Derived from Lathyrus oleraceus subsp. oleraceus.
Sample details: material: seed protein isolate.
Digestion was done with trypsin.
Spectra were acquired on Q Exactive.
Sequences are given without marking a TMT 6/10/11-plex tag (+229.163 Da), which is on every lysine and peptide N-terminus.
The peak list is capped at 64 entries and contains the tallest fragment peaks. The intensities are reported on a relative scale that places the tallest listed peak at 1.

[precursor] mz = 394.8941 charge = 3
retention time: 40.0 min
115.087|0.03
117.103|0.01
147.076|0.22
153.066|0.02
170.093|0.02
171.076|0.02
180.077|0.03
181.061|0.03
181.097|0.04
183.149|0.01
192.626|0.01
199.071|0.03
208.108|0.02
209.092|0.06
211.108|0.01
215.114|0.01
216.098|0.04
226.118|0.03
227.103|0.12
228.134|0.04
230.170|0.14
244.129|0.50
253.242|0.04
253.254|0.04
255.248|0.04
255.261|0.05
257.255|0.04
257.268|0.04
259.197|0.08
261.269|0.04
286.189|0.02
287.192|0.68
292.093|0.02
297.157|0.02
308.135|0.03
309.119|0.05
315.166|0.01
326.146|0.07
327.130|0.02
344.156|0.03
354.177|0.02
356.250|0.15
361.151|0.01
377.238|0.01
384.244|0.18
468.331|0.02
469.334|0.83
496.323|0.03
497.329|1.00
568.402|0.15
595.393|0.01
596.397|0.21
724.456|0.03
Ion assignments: 147.076 [y1], 244.129 [y2], 287.192 [b1], 384.244 [b2], 497.329 [b3], 596.397 [b4], 724.456 [b5], 226.118 [y2-H2O], 227.103 [y2-NH3], 354.177 [y3-H2O], 259.197 [a1], 356.250 [a2], 469.334 [a3], 568.402 [a4], 216.098 [QS internal], 228.134 [VQ internal], 297.157 [VQS-H2O internal], 315.166 [VQS internal], 326.146 [QSQ-H2O internal], 344.156 [QSQ internal], 230.170 [tag ion]
Top hit: GPLVQSQPQ
Estimated probability: 0.98
Modified residues: only the fixed ones; Calculated mass: 1181.6607 Da; Mass error: -0.2 ppm; Protein match: Cupin type-1 domain-containing protein (KIW84_061704, A0A9D4W4Y0); Location: 564-572; Precursor neutral mass: 1181.660 Da